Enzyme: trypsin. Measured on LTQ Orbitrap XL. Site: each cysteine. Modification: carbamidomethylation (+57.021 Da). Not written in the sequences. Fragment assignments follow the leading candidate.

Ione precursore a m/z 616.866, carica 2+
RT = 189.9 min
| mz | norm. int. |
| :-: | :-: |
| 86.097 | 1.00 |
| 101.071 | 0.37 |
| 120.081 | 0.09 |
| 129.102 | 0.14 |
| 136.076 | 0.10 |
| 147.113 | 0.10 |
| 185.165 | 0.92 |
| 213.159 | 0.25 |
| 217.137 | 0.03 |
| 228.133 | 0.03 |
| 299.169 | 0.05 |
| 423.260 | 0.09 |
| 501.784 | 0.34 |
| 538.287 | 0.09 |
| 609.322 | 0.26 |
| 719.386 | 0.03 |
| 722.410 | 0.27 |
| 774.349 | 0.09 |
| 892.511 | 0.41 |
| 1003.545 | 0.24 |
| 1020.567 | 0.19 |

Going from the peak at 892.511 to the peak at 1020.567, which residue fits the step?
Gap of 128.056 observed, consistent with residue mass 128.059 for glutamine (Q).

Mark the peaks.
m/z 147.113: y(1)
m/z 423.260: y(3)
m/z 538.287: y(4)
m/z 609.322: y(5)
m/z 722.410: y(6)
m/z 892.511: y(8)
m/z 1020.567: y(9)
m/z 213.159: b(2)
m/z 129.102: y(1)-H2O
m/z 1003.545: y(9)-NH3
m/z 501.784: y(9)-H2O^2
m/z 185.165: a(2)
m/z 228.133: internal VQ
m/z 299.169: internal QGI
m/z 86.097: L/I immonium
m/z 101.071: Q immonium
m/z 136.076: Y immonium

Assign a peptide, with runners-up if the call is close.
LVQGILADYLK (confidence 0.99)

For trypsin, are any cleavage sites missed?
There are none.